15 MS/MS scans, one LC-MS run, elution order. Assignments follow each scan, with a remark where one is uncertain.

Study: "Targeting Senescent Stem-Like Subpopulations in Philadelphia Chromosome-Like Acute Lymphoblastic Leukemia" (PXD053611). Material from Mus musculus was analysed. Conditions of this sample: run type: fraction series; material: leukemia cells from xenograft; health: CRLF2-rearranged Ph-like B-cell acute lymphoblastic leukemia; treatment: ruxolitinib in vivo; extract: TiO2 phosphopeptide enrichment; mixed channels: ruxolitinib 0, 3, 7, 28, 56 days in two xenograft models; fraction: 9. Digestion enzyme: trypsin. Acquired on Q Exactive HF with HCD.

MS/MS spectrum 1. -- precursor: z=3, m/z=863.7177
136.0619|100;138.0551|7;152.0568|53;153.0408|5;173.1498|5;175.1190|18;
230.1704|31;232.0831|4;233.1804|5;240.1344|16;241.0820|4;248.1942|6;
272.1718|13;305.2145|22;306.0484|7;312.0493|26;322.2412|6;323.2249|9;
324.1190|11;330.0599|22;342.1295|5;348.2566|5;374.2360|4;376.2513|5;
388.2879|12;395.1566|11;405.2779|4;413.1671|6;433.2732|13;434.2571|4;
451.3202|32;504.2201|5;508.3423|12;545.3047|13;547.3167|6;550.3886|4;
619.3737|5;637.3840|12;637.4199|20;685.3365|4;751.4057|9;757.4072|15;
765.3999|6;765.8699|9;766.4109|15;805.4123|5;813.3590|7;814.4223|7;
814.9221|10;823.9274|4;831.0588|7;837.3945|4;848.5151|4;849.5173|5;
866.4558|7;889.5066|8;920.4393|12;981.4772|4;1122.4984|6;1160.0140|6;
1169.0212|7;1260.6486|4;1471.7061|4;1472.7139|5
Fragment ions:
* 451.3202 = y1 +K(+304.21)
* 508.3423 = y2 +G
* 637.3840 = y3 +E
* 866.4558 = y5 +ND
* 981.4772 = y6 +D
* 433.2732 = b1 +(+304.21)-Q
* 547.3167 = b2 +N
* 805.4123 = b5 +GSN
* 920.4393 = b6 +D
* 1122.4984 = b8 +SD
* 619.3737 = y3-H2O
* 685.3365 = y9-H3PO4++
* 813.3590 = b12-H3PO4++
* 405.2779 = a1
* 831.0588 = parent-H3PO4+++
* 305.2145 = tag ion
Rank 1: (+304.21)-QNGSNDSDRYS(+79.97)DNDEGK(+304.21), probability 90% or (+304.21)-QNGSNDSDRY(+79.97)SDNDEGK(+304.21), probability 5%
Positional isomers that this scan does not fully resolve.
Share of listed intensity explained: 22%; Taxon: Mus musculus

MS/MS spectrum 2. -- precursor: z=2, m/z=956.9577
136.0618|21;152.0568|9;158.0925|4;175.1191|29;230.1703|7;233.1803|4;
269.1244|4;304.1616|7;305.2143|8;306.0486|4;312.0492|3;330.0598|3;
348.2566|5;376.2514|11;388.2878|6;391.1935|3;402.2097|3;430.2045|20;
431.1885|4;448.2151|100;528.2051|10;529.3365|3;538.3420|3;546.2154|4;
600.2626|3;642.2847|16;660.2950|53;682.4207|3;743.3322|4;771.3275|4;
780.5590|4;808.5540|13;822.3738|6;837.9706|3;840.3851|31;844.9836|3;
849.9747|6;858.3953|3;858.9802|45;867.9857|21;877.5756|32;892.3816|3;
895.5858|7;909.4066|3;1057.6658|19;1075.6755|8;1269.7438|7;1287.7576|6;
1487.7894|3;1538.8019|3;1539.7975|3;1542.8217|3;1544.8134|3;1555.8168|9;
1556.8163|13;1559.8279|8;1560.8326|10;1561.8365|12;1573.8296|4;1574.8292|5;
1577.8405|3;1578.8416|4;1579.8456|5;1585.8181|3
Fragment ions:
* 175.1191 = y1 +R
* 304.1616 = y2 +E
* 391.1935 = y3 +S
* 448.2151 = y4 +G
* 660.2950 = y6 +PD
* 376.2514 = b1 +(+304.21)-A
* 808.5540 = b2 +K(+304.21)
* 158.0925 = y1-NH3
* 430.2045 = y4-H2O
* 431.1885 = y4-NH3
* 546.2154 = y5-NH3
* 642.2847 = y6-H2O
* 743.3322 = y7-H3PO4
* 840.3851 = y8-H3PO4
* 877.5756 = b3-H3PO4
* 348.2566 = a1
* 780.5590 = a2
* 305.2143 = tag ion
Rank 1: (+304.21)-AK(+304.21)S(+79.97)PT(+79.97)PDGSER, probability 98%
Share of listed intensity explained: 52%; Taxon: Mus musculus

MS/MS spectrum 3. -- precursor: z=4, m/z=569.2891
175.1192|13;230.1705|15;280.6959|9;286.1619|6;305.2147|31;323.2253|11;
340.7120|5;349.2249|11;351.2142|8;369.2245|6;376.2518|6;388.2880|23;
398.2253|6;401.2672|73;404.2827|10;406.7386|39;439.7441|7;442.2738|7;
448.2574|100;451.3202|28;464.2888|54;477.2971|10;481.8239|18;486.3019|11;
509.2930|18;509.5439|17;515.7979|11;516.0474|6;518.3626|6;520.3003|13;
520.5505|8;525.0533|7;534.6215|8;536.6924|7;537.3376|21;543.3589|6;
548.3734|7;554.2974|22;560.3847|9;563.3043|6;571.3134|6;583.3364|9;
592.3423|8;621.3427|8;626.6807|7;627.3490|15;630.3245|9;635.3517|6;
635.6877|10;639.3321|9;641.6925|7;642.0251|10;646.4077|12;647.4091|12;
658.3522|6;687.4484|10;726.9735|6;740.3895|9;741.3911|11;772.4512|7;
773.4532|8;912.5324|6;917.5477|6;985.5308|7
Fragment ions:
* 451.3202 = y1 +K(+304.21)
* 401.2672 = y4++ +PPR
* 404.2827 = b1 +(+304.21)-V
* 560.3847 = b2 +R
* 280.6959 = b2++
* 349.2249 = b3++ +H
* 406.7386 = b4++ +D
* 687.4484 = y3-NH3
* 486.3019 = y6-H3PO4++
* 592.3423 = y8-H3PO4++
* 543.3589 = b2-NH3
* 340.7120 = b3-NH3++
* 398.2253 = b4-NH3++
* 448.2574 = b5-H3PO4++
* 554.2974 = b7-H3PO4++
* 351.2142 = internal PPR
* 305.2147 = tag ion
Rank 1: (+304.21)-VRHDT(+79.97)PDTS(+79.97)PPRK(+304.21), probability 90% or (+304.21)-VRHDT(+79.97)PDT(+79.97)SPPRK(+304.21), probability 10%
Positional isomers that this scan does not fully resolve.
Share of listed intensity explained: 44%; Taxon: Mus musculus

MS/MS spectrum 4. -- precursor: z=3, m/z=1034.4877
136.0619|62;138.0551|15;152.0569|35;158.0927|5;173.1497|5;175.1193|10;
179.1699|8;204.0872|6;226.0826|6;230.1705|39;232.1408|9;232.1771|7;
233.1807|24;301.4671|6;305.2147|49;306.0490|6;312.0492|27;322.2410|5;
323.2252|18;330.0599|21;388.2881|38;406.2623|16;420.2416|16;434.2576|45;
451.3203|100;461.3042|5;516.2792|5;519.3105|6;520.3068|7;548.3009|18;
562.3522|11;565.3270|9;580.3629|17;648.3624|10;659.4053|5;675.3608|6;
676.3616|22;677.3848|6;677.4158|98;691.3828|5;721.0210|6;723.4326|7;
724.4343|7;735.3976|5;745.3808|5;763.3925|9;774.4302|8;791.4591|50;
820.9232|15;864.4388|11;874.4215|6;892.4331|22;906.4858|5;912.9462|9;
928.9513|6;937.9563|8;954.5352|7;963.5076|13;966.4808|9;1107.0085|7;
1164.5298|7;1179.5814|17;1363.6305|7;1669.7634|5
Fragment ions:
* 451.3203 = y1 +K(+304.21)
* 580.3629 = y2 +E
* 677.4158 = y3 +P
* 791.4591 = y4 +N
* 906.4858 = y5 +D
* 963.5076 = y6 +G
* 1179.5814 = y8 +SE
* 434.2576 = b1 +(+304.21)-E
* 548.3009 = b2 +N
* 676.3616 = b3 +Q
* 763.3925 = b4 +S
* 892.4331 = b5 +E
* 691.3828 = b7++ +GK(+304.21)
* 820.9232 = b10++ +GSD
* 562.3522 = y2-H2O
* 659.4053 = y3-H2O
* 774.4302 = y4-NH3
* 1363.6305 = y10-H3PO4
* 745.3808 = b4-H2O
* 874.4215 = b5-H2O
* 912.9462 = b12-H3PO4++
* 1107.0085 = b16-H3PO4++
* 406.2623 = a1
* 520.3068 = a2
* 648.3624 = a3
* 735.3976 = a4
* 864.4388 = a5
* 305.2147 = tag ion
Rank 1: (+304.21)-ENQSEGK(+304.21)GSDS(+79.97)DSEGDNPEK(+304.21), probability 90% or (+304.21)-ENQSEGK(+304.21)GSDSDS(+79.97)EGDNPEK(+304.21), probability 5%
Positional isomers that this scan does not fully resolve.
Share of listed intensity explained: 56%; Taxon: Mus musculus

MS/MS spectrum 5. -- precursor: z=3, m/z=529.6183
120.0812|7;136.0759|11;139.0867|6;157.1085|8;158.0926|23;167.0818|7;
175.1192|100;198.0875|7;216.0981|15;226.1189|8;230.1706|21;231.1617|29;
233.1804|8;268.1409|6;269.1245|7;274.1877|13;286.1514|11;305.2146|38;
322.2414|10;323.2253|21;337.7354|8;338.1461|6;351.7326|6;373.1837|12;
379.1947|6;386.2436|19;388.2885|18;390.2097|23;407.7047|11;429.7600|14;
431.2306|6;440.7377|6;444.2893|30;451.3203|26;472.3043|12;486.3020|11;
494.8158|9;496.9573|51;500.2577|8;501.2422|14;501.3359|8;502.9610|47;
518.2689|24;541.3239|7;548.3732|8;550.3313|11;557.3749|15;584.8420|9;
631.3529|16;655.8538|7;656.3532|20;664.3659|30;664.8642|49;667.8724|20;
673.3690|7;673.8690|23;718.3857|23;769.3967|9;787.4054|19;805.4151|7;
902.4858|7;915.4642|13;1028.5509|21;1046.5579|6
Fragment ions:
* 175.1192 = y1 +R
* 390.2097 = y3 +SQ
* 518.2689 = y4 +Q
* 631.3529 = y5 +L
* 718.3857 = y6 +S
* 231.1617 = b1++ +(+304.21)-R
* 351.7326 = b3++ +LQ
* 157.1085 = y1-H2O
* 158.0926 = y1-NH3
* 286.1514 = y2-NH3
* 373.1837 = y3-NH3
* 500.2577 = y4-H2O
* 501.2422 = y4-NH3
* 787.4054 = y7-H3PO4
* 915.4642 = y8-H3PO4
* 1028.5509 = y9-H3PO4
* 557.3749 = b2-NH3
* 386.2436 = b4-H3PO4++
* 429.7600 = b5-H3PO4++
* 486.3020 = b6-H3PO4++
* 550.3313 = b7-H3PO4++
* 496.9573 = parent-H3PO4+++
* 198.0875 = internal QS-H2O
* 216.0981 = internal QS
* 305.2146 = tag ion
Rank 1: (+304.21)-RLQS(+79.97)SLQSQR, probability 99%
Share of listed intensity explained: 50%; Taxon: Mus musculus

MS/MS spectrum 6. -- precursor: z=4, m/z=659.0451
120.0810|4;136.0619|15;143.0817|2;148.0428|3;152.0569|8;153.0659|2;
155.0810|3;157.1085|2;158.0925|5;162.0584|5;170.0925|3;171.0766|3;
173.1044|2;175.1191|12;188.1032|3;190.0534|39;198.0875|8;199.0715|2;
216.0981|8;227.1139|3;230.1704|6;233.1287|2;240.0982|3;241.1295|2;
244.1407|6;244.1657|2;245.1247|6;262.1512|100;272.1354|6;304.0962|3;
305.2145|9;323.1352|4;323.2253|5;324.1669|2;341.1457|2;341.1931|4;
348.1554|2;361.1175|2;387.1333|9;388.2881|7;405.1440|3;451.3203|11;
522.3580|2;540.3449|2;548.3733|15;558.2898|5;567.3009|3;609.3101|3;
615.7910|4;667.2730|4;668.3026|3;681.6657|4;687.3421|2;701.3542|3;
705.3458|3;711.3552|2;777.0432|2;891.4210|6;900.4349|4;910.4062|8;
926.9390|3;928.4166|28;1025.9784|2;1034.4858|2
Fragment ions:
* 175.1191 = y1 +R
* 262.1512 = y2 +S
* 668.3026 = y6
* 928.4166 = y8 +PY
* 190.0534 = b1 +(+42.01)-M(+15.99)
* 304.0962 = b2 +N
* 405.1440 = b3 +T
* 157.1085 = y1-H2O
* 158.0925 = y1-NH3
* 244.1407 = y2-H2O
* 245.1247 = y2-NH3
* 910.4062 = y8-H2O
* 240.0982 = b2-CH4SO
* 341.1457 = b3-CH4SO
* 387.1333 = b3-H2O
* 162.0584 = a1
* 188.1032 = internal NT-CO
* 198.0875 = internal NT-H2O
* 216.0981 = internal NT
* 272.1354 = internal RD
* 341.1931 = internal PSR
* 348.1554 = internal PYS
* 667.2730 = internal PYSFGD
* 120.0810 = imm. F
Rank 1: (+42.01)-M(+15.99)NTAPSRPS(+79.97)PTRRDPYSFGDSR, probability 60% or (+42.01)-M(+15.99)NTAPS(+79.97)RPSPTRRDPYSFGDSR, probability 15% or (+42.01)-M(+15.99)NTAPSRPSPT(+79.97)RRDPYSFGDSR, probability 15%
Positional isomers that this scan does not fully resolve.
Taxon: Mus musculus

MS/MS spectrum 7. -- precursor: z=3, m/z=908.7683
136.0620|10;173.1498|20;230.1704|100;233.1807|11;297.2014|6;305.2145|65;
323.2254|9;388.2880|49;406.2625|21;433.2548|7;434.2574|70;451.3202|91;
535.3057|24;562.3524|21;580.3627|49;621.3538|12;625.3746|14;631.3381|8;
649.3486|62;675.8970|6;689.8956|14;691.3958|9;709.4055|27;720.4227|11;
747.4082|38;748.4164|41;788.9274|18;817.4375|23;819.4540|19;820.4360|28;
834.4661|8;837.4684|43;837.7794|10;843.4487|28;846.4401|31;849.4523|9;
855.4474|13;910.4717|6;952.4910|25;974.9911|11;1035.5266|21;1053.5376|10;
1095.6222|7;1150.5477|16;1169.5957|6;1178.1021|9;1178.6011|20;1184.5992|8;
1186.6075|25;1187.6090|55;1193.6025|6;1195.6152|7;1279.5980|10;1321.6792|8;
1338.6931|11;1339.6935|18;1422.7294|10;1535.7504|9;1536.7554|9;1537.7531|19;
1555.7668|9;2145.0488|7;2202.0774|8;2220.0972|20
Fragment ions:
* 451.3202 = y1 +K(+304.21)
* 580.3627 = y2 +E
* 709.4055 = y3 +E
* 837.4684 = y4 +Q
* 952.4910 = y5 +D
* 434.2574 = b1 +(+304.21)-E
* 535.3057 = b2 +T
* 649.3486 = b3 +N
* 748.4164 = b4 +V
* 562.3524 = y2-H2O
* 691.3958 = y3-H2O
* 819.4540 = y4-H2O
* 820.4360 = y4-NH3
* 1035.5266 = y6-H3PO4
* 1150.5477 = y7-H3PO4
* 1279.5980 = y8-H3PO4
* 631.3381 = b3-H2O
* 817.4375 = b5-H3PO4
* 625.3746 = b6-H3PO4++
* 689.8956 = b7-H3PO4++
* 747.4082 = b8-H3PO4++
* 406.2625 = a1
* 621.3538 = a3
* 720.4227 = a4
* 305.2145 = tag ion
Rank 1: (+304.21)-ETNVS(+79.97)K(+304.21)EDT(+79.97)DQEEK(+304.21), probability 99%
Share of listed intensity explained: 55%; Taxon: Mus musculus

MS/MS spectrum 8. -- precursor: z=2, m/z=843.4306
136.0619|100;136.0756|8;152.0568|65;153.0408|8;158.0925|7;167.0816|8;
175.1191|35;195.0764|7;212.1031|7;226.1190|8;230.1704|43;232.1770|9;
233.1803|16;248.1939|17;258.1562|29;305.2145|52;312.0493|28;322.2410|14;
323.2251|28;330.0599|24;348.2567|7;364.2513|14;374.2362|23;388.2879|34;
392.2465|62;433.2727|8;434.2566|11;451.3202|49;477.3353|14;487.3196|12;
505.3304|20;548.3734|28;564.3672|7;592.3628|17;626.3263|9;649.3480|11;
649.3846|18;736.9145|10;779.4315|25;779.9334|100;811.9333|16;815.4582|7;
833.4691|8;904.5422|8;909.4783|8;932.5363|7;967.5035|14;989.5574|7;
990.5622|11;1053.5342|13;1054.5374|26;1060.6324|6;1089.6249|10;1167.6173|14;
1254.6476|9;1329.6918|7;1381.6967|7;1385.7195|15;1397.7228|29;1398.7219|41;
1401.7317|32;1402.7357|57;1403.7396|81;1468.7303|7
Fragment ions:
* 175.1191 = y1 +R
* 392.2465 = b1 +(+304.21)-S
* 505.3304 = b2 +I
* 592.3628 = b3 +S
* 649.3846 = b4 +G
* 833.4691 = b6 +PS
* 932.5363 = b7 +V
* 989.5574 = b8 +G
* 158.0925 = y1-NH3
* 258.1562 = y2-CH4SO
* 487.3196 = b2-H2O
* 815.4582 = b6-H2O
* 364.2513 = a1
* 477.3353 = a2
* 564.3672 = a3
* 904.5422 = a7
* 305.2145 = tag ion
Rank 1: (+304.21)-SISGPSVGVM(+15.99)EM(+15.99)R, probability 99%
Share of listed intensity explained: 23%; Taxon: Mus musculus

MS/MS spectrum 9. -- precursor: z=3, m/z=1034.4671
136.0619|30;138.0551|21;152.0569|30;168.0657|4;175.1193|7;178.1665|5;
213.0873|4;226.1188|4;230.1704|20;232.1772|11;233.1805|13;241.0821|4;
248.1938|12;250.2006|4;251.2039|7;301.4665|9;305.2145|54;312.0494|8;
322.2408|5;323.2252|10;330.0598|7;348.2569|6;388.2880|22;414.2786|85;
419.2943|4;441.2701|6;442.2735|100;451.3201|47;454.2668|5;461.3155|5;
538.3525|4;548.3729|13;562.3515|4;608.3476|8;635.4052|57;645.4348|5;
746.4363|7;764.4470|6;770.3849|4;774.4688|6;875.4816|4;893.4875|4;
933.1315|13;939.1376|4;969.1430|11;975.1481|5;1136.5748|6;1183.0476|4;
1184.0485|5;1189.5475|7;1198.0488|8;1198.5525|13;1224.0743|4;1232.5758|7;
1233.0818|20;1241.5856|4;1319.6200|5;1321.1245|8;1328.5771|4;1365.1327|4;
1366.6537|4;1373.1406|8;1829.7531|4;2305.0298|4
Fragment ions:
* 451.3201 = y1 +K(+304.21)
* 538.3525 = y2 +S
* 635.4052 = y3 +P
* 764.4470 = y4 +E
* 893.4875 = y5 +E
* 1136.5748 = y8 +GGE
* 442.2735 = b1 +(+304.21)-H
* 746.4363 = y4-H2O
* 875.4816 = y5-H2O
* 608.3476 = b3-H3PO4
* 414.2786 = a1
* 305.2145 = tag ion
Rank 1: (+304.21)-HPS(+79.97)GS(+79.97)NVSFSRDTEGGEEEPSK(+304.21), probability 20% or (+304.21)-HPSGS(+79.97)NVS(+79.97)FSRDTEGGEEEPSK(+304.21), probability 15% or (+304.21)-HPSGS(+79.97)NVSFS(+79.97)RDTEGGEEEPSK(+304.21), probability 15% or (+304.21)-HPS(+79.97)GSNVS(+79.97)FSRDTEGGEEEPSK(+304.21), probability 15%
Positional isomers that this scan does not fully resolve.

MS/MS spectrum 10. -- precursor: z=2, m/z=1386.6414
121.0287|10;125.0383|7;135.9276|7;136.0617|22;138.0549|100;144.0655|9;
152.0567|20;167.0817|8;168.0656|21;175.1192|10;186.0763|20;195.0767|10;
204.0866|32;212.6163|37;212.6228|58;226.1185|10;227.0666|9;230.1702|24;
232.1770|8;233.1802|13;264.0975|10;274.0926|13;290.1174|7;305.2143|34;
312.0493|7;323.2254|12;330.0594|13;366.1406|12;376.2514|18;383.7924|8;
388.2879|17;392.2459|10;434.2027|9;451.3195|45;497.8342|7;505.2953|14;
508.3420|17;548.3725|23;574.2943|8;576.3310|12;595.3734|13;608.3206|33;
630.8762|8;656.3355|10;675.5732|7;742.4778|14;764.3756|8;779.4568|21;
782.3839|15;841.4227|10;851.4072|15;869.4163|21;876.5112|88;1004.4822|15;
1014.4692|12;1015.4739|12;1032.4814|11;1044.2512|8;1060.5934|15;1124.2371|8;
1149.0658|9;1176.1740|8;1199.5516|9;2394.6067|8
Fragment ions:
* 451.3195 = y1 +K[+304.2071]
* 508.3420 = y2 +G
* 595.3734 = y3 +S
* 779.4568 = y5 +PS
* 876.5112 = y6 +P
* 1060.5934 = y8 +PS
* 392.2459 = b1 +[+304.2071]-S
* 608.3206 = b3 +TD
* 782.3839 = b5 +SS
* 869.4163 = b6 +S
* 1032.4814 = b7 +Y
* 764.3756 = b5-H2O
* 851.4072 = b6-H2O
* 1014.4692 = b7-H2O
* 841.4227 = a6
* 1004.4822 = a7
* 305.2143 = tag ion
* 1015.4739 = b7-H2O isotope
Rank 1: [+304.2071]-STDSSSYPSPC[+58.0055]AS[+79.9663]PSPPSSGK[+304.2071], probability 65% or [+304.2071]-STDSSSYPS[+79.9663]PC[+58.0055]ASPSPPSSGK[+304.2071], probability 25%
Positional isomers that this scan does not fully resolve.
Taxon: Mus musculus

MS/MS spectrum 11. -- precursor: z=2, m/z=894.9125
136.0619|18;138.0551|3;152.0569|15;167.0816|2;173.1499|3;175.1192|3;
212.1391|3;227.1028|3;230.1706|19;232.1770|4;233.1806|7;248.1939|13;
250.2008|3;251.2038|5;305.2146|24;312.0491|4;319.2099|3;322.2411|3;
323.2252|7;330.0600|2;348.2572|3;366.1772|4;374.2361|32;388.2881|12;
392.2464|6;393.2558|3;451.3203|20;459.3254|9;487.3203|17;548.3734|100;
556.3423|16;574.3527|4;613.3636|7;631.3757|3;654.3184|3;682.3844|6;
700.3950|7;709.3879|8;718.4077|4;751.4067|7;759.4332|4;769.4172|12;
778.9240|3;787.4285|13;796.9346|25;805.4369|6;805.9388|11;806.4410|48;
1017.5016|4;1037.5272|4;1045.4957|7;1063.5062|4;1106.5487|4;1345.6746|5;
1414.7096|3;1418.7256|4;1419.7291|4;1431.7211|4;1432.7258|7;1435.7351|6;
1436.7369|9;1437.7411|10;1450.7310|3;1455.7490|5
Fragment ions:
* 451.3203 = y1 +K[+304.2071]
* 548.3734 = y2 +P
* 709.3879 = y3 +C[+58.0055]
* 806.4410 = y4 +P
* 1106.5487 = y8-H3PO4
* 487.3203 = b2-H3PO4
* 574.3527 = b3-H3PO4
* 654.3184 = b3-H2O
* 631.3757 = b4-H3PO4
* 718.4077 = b5-H3PO4
* 305.2146 = tag ion
Rank 1: [+304.2071]-S[+79.9663]LSGSS[+79.9663]PC[+58.0055]PK[+304.2071], probability 85%
Taxon: Mus musculus

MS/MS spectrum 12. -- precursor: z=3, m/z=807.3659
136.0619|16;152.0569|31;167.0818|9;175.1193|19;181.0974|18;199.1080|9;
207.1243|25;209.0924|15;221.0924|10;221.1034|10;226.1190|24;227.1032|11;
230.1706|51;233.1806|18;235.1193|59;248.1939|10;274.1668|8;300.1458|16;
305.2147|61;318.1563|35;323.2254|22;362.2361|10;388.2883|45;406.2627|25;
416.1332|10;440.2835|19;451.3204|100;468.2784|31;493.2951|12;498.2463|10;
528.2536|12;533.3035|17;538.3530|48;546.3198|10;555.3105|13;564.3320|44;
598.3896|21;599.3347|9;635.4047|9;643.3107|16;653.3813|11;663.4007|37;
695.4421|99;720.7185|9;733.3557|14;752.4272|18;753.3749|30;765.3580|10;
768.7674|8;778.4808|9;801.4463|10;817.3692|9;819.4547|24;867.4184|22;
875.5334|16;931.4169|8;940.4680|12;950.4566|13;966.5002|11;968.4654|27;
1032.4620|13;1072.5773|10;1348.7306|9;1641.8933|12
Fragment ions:
* 451.3204 = y1 +K(+304.21)
* 598.3896 = y2 +F
* 695.4421 = y3 +P
* 468.2784 = b1 +(+304.21)-Y
* 555.3105 = b2 +S
* 817.3692 = b4 +M(+15.99)D
* 931.4169 = b5 +N
* 1032.4620 = b6 +T
* 778.4808 = y4-H3PO4
* 875.5334 = y5-H3PO4
* 753.3749 = y10-H3PO4++
* 867.4184 = b5-CH4SO
* 968.4654 = b6-CH4SO
* 440.2835 = a1
* 416.1332 = internal PHT(+79.97)
* 305.2147 = tag ion
Rank 1: (+304.21)-YSM(+15.99)DNTPHT(+79.97)PT(+79.97)PFK(+304.21), probability 95%
Share of listed intensity explained: 35%; Taxon: Mus musculus

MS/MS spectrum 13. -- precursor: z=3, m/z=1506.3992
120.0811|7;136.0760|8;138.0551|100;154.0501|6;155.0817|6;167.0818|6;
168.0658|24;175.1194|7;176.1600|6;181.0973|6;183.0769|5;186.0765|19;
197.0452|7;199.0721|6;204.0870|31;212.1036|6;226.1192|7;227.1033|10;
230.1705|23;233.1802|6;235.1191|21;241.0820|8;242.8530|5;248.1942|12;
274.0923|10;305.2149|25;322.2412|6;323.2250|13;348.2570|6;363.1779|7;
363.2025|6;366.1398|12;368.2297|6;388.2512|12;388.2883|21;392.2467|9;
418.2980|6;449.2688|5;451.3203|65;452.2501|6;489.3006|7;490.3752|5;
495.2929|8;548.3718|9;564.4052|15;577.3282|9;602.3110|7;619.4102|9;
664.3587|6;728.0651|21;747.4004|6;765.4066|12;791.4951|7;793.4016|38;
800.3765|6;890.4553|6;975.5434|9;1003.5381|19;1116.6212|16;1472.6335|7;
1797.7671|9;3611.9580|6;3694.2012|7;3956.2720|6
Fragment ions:
* 451.3203 = y1 +K[+304.2071]
* 564.4052 = y2 +L
* 392.2467 = b1 +[+304.2071]-S
* 449.2688 = b2 +G
* 577.3282 = b4 +GA
* 664.3587 = b5 +S
* 793.4016 = b6 +E
* 890.4553 = b7 +P
* 1003.5381 = b8 +L
* 1116.6212 = b9 +L
* 791.4951 = y5-H3PO4
* 765.4066 = a6
* 975.5434 = a8
* 363.1779 = internal PHQ
* 136.0760 = imm. Y
* 305.2149 = tag ion
Rank 1: [+304.2071]-SGGASEPLLPHQPSLETQLYC[+58.0055]GQAEGGSEGPSTS[+79.9663]GTLK[+304.2071], probability 55% or [+304.2071]-SGGASEPLLPHQPSLETQLYC[+58.0055]GQAEGGSEGPSTSGT[+79.9663]LK[+304.2071], probability 25%
Positional isomers that this scan does not fully resolve.

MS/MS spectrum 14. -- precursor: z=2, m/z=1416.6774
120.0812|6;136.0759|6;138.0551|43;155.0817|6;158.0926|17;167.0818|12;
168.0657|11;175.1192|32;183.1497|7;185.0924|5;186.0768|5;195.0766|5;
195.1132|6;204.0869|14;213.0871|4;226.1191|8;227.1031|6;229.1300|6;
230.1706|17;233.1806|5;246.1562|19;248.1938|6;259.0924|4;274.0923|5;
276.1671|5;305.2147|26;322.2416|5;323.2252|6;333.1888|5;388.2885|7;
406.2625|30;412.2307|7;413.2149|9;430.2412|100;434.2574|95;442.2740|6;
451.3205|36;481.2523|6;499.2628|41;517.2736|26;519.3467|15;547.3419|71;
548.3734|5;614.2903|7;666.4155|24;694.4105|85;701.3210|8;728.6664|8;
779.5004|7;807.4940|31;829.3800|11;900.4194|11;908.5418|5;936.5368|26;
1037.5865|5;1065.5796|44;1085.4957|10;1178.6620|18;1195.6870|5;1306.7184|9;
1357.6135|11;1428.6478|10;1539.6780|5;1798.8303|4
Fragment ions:
* 175.1192 = y1 +R
* 246.1562 = y2 +A
* 333.1888 = y3 +S
* 430.2412 = y4 +P
* 434.2574 = b1 +(+304.21)-E
* 547.3419 = b2 +L
* 694.4105 = b3 +F
* 807.4940 = b4 +I
* 936.5368 = b5 +E
* 1065.5796 = b6 +E
* 1178.6620 = b7 +I
* 1306.7184 = b8 +Q
* 158.0926 = y1-NH3
* 229.1300 = y2-NH3
* 412.2307 = y4-H2O
* 413.2149 = y4-NH3
* 499.2628 = y5-H3PO4
* 614.2903 = y6-H3PO4
* 701.3210 = y7-H3PO4
* 829.3800 = y9-H3PO4
* 900.4194 = y10-H3PO4
* 1085.4957 = y12-H3PO4
* 1357.6135 = y15-H3PO4
* 1428.6478 = y16-H3PO4
* 1798.8303 = y19-H3PO4
* 406.2625 = a1
* 519.3467 = a2
* 666.4155 = a3
* 779.5004 = a4
* 908.5418 = a5
* 1037.5865 = a6
* 167.0818 = internal PS-H2O
* 185.0924 = internal PS
* 259.0924 = internal EE
* 120.0812 = imm. F
* 305.2147 = tag ion
Rank 1: (+304.21)-ELFIEEIQAGSQGQAGASDS(+79.97)PSAR, probability 95% or (+304.21)-ELFIEEIQAGSQGQAGAS(+79.97)DSPSAR, probability 5%
Positional isomers that this scan does not fully resolve.
Share of listed intensity explained: 75%; Taxon: Mus musculus

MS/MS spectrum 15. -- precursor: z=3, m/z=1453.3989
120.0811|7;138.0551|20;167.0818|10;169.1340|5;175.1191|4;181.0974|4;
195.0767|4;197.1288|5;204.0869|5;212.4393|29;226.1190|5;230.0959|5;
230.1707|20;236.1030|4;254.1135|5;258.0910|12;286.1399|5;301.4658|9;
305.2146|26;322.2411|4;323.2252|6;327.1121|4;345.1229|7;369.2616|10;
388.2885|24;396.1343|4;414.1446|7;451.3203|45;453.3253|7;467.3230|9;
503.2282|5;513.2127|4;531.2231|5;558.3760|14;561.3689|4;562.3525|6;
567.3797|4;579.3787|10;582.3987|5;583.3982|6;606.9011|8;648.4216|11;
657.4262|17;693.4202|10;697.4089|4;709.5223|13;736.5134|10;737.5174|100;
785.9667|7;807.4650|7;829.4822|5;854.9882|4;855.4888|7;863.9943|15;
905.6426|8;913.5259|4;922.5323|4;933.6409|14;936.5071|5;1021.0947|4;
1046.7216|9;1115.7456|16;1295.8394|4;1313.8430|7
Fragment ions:
* 451.3203 = y1 +K[+304.2071]
* 579.3787 = y2 +Q
* 693.4202 = y3 +N
* 807.4650 = y4 +N
* 936.5071 = y5 +E
* 737.5174 = b1 +[+304.2071]-K[+304.2071]
* 369.2616 = b1++
* 933.6409 = b3 +PV
* 467.3230 = b3++
* 1046.7216 = b4 +L
* 561.3689 = y2-H2O
* 562.3525 = y2-NH3
* 1115.7456 = b5-H3PO4
* 558.3760 = b5-H3PO4++
* 606.9011 = b6-H3PO4++
* 1313.8430 = b7-H3PO4
* 657.4262 = b7-H3PO4++
* 697.4089 = b7-H2O++
* 709.5223 = a1
* 905.6426 = a3
* 169.1340 = internal PV-CO
* 197.1288 = internal PV
* 286.1399 = internal IGD
* 305.2146 = tag ion
Rank 1: [+304.2071]-K[+304.2071]PVLS[+79.9663]PTPC[+58.0055]SS[+79.9663]VITIGDLVLDSDEEENNQK[+304.2071], probability 30% or [+304.2071]-K[+304.2071]PVLS[+79.9663]PTPC[+58.0055]S[+79.9663]SVITIGDLVLDSDEEENNQK[+304.2071], probability 30% or [+304.2071]-K[+304.2071]PVLS[+79.9663]PTPC[+58.0055]SSVIT[+79.9663]IGDLVLDSDEEENNQK[+304.2071], probability 15% or [+304.2071]-K[+304.2071]PVLS[+79.9663]PTPC[+58.0055]SSVITIGDLVLDS[+79.9663]DEEENNQK[+304.2071], probability 15%
Positional isomers that this scan does not fully resolve.
Taxon: Mus musculus